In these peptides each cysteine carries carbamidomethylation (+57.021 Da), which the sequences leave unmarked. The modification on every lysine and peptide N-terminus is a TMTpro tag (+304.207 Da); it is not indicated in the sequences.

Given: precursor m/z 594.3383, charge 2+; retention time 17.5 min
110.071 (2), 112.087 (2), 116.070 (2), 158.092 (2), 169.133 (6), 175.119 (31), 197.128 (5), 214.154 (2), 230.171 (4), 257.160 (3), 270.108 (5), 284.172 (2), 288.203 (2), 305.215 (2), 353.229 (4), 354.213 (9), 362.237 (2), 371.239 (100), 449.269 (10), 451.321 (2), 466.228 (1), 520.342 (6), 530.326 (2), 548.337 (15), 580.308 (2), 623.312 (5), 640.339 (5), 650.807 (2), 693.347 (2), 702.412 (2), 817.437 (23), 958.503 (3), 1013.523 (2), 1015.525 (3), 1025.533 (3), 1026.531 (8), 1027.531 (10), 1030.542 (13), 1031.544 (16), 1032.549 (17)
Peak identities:
m/z 175.119: y1 +R
m/z 371.239: y3 +PV
m/z 640.339: y6 +PGD
m/z 362.237: b1 +G
m/z 449.269: b2 +S
m/z 548.337: b3 +V
m/z 702.412: b5 +PG
m/z 817.437: b6 +D
m/z 158.092: y1-NH3
m/z 257.160: y2-NH3
m/z 353.229: y3-H2O
m/z 354.213: y3-NH3
m/z 623.312: y6-NH3
m/z 530.326: b3-H2O
m/z 520.342: a3
m/z 169.133: int VP-CO
m/z 197.128: int VP
m/z 270.108: int PGD
m/z 466.228: int PGDPV
m/z 112.087: immonium R-NH3
m/z 305.215: whole tag
Rank 1: GSVPGDPVR (prob. 99%)
Modifications: only the fixed ones; Formula: C45[13C]7H87N13[15N]2O16; Precursor mass error: -0.9 ppm; Bonds covered: 6 of 8; Neutral mass: 1186.662 Da

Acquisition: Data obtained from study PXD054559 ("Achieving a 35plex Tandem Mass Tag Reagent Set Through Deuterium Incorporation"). The sample was prepared from Homo sapiens. Peptides were generated by digestion with trypsin. Fragmented using HCD.